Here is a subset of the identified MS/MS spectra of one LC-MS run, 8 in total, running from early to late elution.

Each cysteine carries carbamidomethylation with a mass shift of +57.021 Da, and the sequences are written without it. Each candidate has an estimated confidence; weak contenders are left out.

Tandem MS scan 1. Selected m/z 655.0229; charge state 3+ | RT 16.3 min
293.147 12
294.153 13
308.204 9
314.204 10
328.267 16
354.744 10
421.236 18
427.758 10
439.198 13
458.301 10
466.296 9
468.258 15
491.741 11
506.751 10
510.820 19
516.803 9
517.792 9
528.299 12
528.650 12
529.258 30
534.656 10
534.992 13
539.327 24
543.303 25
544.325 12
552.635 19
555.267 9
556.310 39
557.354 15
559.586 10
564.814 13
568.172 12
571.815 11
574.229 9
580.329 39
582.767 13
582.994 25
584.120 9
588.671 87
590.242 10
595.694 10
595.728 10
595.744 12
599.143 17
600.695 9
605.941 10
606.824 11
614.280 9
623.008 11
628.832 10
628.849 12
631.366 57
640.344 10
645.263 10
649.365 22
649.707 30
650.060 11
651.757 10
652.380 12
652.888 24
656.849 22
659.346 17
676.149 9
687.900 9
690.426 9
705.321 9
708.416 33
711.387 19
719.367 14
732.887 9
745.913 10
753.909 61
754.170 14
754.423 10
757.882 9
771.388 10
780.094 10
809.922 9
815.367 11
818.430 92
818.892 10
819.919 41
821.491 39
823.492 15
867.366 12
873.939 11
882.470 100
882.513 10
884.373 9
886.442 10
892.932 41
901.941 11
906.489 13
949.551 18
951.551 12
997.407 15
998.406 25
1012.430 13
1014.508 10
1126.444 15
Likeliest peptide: AKKESDLNGAQIKLREY (confidence 99%)
Mods: none
Assigned peaks: 580.33 (y(4)); 708.42 (y(5) +K); 821.49 (y(6) +I); 949.55 (y(7) +Q); 510.82 (y(8)++ +A); 539.33 (y(9)++ +G); 652.89 (y(11)++ +LN); 753.91 (y(13)++ +SD); 818.43 (y(14)++ +E); 882.47 (y(15)++ +K); 544.33 (b(5)); 659.35 (b(6) +D); 886.44 (b(8) +LN); 1014.51 (b(10) +GA); 571.82 (b(11)++ +Q); 690.43 (y(5)-H2O); 466.30 (y(7)-H2O++); 809.92 (y(14)-NH3++); 873.94 (y(15)-NH3++); 754.42 (b(7)-H2O); 882.51 (b(16)-H2O++); 649.37 (precursor-NH3+++); 649.71 (precursor-NH3+++ 13C)

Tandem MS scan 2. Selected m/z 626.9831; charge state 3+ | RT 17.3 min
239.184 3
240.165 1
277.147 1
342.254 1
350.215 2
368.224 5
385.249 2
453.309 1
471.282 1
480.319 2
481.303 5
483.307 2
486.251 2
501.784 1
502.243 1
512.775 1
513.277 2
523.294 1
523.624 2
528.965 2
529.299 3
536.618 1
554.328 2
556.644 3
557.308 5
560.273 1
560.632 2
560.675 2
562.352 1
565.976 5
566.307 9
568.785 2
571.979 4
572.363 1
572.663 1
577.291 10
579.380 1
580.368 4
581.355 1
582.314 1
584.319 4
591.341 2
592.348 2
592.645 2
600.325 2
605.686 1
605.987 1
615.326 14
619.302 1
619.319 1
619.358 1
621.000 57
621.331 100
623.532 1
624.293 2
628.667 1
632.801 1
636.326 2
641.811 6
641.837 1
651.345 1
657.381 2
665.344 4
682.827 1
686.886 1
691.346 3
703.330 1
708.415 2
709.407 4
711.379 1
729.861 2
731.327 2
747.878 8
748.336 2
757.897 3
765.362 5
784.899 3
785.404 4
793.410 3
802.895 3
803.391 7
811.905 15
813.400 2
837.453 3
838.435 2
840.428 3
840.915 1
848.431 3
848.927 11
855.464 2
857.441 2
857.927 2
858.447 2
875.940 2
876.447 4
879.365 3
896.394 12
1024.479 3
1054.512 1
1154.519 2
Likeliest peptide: QKQLVEEKMERDAQF (confidence 99%)
Mods: none
Assigned peaks: 636.33 (y(5)); 765.36 (y(6) +E); 896.39 (y(7) +M); 1024.48 (y(8) +K); 577.29 (y(9)++ +E); 641.81 (y(10)++ +E); 691.35 (y(11)++ +V); 747.88 (y(12)++ +L); 811.91 (y(13)++ +Q); 875.94 (y(14)++ +K); 855.46 (b(7)); 757.90 (b(12)++); 793.41 (b(13)++ +A); 857.44 (b(14)++ +Q); 619.30 (y(5)-NH3); 748.34 (y(6)-NH3); 879.37 (y(7)-NH3); 568.79 (y(9)-NH3++); 632.80 (y(10)-H2O++); 682.83 (y(11)-NH3++); 802.90 (y(13)-H2O++); 803.39 (y(13)-NH3++); 579.38 (b(5)-H2O); 580.37 (b(5)-NH3); 708.42 (b(6)-H2O); 709.41 (b(6)-NH3); 837.45 (b(7)-H2O); 838.44 (b(7)-NH3); 784.90 (b(13)-NH3++); 848.43 (b(14)-H2O++); 848.93 (b(14)-NH3++); 621.00 (precursor-H2O+++); 621.33 (precursor-NH3+++); 785.40 (b(13)-NH3++ 13C)

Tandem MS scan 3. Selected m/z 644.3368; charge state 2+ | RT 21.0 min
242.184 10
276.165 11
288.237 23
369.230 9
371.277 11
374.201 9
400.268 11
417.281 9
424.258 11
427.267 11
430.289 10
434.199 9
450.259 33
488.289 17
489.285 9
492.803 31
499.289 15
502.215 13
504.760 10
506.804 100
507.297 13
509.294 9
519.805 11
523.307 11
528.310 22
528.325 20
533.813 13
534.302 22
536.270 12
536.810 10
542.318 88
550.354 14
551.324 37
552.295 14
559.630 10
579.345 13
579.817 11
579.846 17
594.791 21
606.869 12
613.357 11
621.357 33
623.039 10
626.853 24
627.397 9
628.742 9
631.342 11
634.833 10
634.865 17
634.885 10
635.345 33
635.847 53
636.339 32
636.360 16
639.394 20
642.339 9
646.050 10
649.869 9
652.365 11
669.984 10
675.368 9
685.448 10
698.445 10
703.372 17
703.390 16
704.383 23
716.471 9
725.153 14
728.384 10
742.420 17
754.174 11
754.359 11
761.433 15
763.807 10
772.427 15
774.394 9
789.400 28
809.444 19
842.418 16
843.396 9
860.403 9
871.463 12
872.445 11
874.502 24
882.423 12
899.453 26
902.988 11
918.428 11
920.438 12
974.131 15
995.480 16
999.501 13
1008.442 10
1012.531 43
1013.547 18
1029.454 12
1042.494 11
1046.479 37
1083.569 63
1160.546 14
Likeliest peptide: KIQERDELAW (confidence 99%)
Mods: none
Assigned peaks: 789.40 (y(6)); 918.43 (y(7) +E); 1046.48 (y(8) +Q); 242.18 (b(2) +KI); 499.29 (b(4) +QE); 899.45 (b(7) +RDE); 1012.53 (b(8) +L); 1083.57 (b(9) +A); 1029.45 (y(8)-NH3); 882.42 (b(7)-NH3); 871.46 (a(7)); 1013.55 (b(8) 13C)

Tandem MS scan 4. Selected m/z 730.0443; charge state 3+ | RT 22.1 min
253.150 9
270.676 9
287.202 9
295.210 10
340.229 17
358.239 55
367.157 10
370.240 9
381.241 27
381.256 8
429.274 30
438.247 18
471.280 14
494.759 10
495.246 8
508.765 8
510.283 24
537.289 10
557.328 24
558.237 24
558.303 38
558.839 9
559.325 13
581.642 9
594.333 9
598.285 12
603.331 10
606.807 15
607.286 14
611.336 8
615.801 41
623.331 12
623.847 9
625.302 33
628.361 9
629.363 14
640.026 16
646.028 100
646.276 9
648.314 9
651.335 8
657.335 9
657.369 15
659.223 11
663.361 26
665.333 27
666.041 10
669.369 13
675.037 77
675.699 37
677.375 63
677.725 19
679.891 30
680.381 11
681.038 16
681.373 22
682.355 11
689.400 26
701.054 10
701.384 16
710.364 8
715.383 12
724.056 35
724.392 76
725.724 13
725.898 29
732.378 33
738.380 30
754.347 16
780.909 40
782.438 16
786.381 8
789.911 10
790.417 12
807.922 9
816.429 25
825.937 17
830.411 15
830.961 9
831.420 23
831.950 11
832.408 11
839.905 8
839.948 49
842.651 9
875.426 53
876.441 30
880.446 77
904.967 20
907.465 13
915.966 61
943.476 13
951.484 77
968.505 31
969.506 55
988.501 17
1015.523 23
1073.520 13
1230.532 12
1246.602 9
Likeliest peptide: SAKAAQASDLEKIHLDEKSF (confidence 99%)
Mods: none
Assigned peaks: 625.30 (y(5)); 738.38 (y(6) +L); 875.43 (y(7) +H); 988.50 (y(8) +I); 494.76 (y(8)++); 623.33 (y(10)++ +EK); 679.89 (y(11)++ +L); 780.91 (y(13)++ +SD); 816.43 (y(14)++ +A); 880.45 (y(15)++ +Q); 915.97 (y(16)++ +A); 951.48 (y(17)++ +A); 1015.52 (y(18)++ +K); 557.33 (b(6)); 628.36 (b(7) +A); 715.38 (b(8) +S); 830.41 (b(9) +D); 943.48 (b(10) +L); 657.37 (b(13)++ +EKI); 725.90 (b(14)++ +H); 782.44 (b(15)++ +L); 839.95 (b(16)++ +D); 968.51 (b(18)++ +EK); 607.29 (y(5)-H2O); 807.92 (y(14)-NH3++); 907.47 (y(16)-NH3++); 611.34 (b(7)-NH3); 830.96 (b(16)-H2O++); 831.42 (b(16)-NH3++); 724.06 (precursor-H2O+++); 724.39 (precursor-NH3+++); 876.44 (y(7) 13C)

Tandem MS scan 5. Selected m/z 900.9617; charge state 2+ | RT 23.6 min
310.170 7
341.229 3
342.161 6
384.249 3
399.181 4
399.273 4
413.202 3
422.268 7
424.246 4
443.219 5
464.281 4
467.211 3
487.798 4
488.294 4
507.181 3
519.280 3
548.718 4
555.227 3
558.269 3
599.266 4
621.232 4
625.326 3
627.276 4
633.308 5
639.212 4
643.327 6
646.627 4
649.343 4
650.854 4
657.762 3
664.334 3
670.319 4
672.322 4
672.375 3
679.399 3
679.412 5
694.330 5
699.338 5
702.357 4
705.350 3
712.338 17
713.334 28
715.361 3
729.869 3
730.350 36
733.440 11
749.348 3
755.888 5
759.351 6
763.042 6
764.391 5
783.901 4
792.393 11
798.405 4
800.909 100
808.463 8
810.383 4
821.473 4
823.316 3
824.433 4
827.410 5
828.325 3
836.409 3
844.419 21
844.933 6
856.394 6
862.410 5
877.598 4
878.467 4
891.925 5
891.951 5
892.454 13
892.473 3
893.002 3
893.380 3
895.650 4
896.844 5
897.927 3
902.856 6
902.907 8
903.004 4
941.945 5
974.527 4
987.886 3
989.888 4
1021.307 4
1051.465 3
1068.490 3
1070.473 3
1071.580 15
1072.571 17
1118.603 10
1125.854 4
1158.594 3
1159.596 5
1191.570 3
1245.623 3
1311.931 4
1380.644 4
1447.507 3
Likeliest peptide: LSPSGNSSPPGSPTLQKF (confidence 90%)
Mods: none
Assigned peaks: 733.44 (y(6)); 974.53 (y(9) +PGS); 1071.58 (y(10) +P); 1158.59 (y(11) +S); 1245.62 (y(12) +S); 800.91 (y(16)++); 844.42 (y(17)++ +S); 643.33 (b(7)); 730.35 (b(8) +S); 827.41 (b(9) +P); 1068.49 (b(12) +PGS); 792.39 (y(16)-NH3++); 712.34 (b(8)-H2O); 713.33 (b(8)-NH3); 810.38 (b(9)-NH3); 1051.47 (b(12)-NH3); 891.95 (precursor-H2O++); 892.45 (precursor-NH3++); 844.93 (y(17)++ 13C); 1072.57 (y(10) 13C)

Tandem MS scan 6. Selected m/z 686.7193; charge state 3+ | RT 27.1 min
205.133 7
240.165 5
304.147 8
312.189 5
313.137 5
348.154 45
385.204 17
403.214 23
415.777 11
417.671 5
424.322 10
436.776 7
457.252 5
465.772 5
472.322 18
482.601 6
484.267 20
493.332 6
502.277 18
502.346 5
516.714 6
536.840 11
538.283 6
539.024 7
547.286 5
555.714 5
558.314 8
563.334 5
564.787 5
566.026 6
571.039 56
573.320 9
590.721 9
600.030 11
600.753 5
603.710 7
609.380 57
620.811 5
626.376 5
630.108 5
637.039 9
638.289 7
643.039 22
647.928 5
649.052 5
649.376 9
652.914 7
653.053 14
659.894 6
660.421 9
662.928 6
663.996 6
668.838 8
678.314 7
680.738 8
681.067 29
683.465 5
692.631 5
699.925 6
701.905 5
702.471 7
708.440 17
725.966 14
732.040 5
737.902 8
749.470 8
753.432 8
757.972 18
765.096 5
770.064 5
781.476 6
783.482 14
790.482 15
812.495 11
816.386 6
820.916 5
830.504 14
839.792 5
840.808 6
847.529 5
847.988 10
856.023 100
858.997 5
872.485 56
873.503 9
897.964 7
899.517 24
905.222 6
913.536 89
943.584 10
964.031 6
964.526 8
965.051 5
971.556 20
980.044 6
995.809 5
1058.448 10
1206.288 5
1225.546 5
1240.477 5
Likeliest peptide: TMDPVVKSKEIEAKIKEL (confidence 90%)
Mods: none
Assigned peaks: 502.35 (y(4)); 830.50 (y(7) +EAK); 943.58 (y(8) +I); 536.84 (y(9)++ +E); 708.44 (y(12)++ +KSK); 757.97 (y(13)++ +V); 856.02 (y(15)++ +PV); 913.54 (y(16)++ +D); 653.05 (y(17)+++ +M); 558.31 (b(10)++); 899.52 (b(16)++); 964.03 (b(17)++ +E); 683.47 (y(6)-H2O); 812.50 (y(7)-H2O); 699.93 (y(12)-NH3++); 749.47 (y(13)-NH3++); 847.53 (y(15)-NH3++); 680.74 (precursor-H2O+++); 681.07 (precursor-NH3+++); 964.53 (b(17)++ 13C)

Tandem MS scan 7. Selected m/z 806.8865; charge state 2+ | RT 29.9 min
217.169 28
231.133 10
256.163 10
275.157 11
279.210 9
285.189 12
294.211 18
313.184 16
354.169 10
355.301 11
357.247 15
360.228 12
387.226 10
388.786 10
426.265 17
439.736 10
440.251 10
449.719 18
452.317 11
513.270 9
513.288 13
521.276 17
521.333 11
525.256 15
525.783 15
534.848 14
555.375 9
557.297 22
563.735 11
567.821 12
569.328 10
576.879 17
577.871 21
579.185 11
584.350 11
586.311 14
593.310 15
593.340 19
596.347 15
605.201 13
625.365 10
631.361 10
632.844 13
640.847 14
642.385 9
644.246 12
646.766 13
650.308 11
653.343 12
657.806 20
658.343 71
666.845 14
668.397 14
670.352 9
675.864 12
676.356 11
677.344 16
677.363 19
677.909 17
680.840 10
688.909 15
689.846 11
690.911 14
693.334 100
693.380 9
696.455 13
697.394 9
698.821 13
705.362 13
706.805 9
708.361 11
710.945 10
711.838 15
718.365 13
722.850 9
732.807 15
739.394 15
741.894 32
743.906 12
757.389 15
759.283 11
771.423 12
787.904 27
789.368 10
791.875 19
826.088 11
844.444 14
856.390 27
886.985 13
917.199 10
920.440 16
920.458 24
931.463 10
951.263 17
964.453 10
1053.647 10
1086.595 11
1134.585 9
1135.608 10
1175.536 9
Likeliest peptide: MIPSQISYPASQGAY (confidence 90%)
Mods: none
Assigned peaks: 693.33 (y(7)); 856.39 (y(8) +Y); 557.30 (b(5)); 670.35 (b(6) +I); 757.39 (b(7) +S); 920.46 (b(8) +Y); 1175.54 (b(11) +PAS); 653.34 (b(6)-NH3); 739.39 (b(7)-H2O)

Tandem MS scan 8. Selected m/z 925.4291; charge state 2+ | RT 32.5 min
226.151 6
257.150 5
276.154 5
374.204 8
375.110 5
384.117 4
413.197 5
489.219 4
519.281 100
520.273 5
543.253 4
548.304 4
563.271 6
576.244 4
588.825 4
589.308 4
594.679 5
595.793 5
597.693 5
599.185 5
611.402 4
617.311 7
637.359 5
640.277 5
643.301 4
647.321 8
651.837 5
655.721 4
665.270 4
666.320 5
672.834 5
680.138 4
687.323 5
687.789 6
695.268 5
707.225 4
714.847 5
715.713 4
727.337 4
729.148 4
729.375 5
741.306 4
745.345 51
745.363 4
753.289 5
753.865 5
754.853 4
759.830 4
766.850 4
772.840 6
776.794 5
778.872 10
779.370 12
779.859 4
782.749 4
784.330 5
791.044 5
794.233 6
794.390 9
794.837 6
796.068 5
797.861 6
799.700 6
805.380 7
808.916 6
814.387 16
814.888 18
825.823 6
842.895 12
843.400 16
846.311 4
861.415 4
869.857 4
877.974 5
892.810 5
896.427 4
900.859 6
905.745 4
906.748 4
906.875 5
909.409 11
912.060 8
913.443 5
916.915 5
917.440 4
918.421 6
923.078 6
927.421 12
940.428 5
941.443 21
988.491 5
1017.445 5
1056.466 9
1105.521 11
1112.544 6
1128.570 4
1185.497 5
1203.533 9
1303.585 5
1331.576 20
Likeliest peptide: ECRGLEPVDFQPQAGF (confidence 99%)
Mods: only the fixed ones
Assigned peaks: 647.32 (y(6)); 794.39 (y(7) +F); 909.41 (y(8) +D); 1105.52 (y(10) +PV); 745.35 (b(6)); 941.44 (b(8) +PV); 1056.47 (b(9) +D); 1203.53 (b(10) +F); 1331.58 (b(11) +Q); 666.32 (b(11)++); 714.85 (b(12)++ +P); 778.87 (b(13)++ +Q); 814.39 (b(14)++ +A); 842.90 (b(15)++ +G); 727.34 (b(6)-H2O); 1185.50 (b(10)-H2O); 805.38 (b(14)-H2O++); 916.92 (precursor-NH3++); 779.37 (b(13)++ 13C); 779.86 (b(13)++ 13C2); 814.89 (b(14)++ 13C); 843.40 (b(15)++ 13C)

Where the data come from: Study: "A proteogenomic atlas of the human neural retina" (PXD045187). Sample from Homo sapiens. Retina homogenised, reduced/alkylated, in-solution digestion with trypsin, chymotrypsin or LysC+AspN; Evosep One C18 (30 samples/day), timsTOF Pro 2, positive mode dda-PASEF. Recorded for this sample: material: neural retina; clinical group: healthy (no visual impairment). Digest: chymotrypsin. Mass spectrometer: timsTOF Pro 2.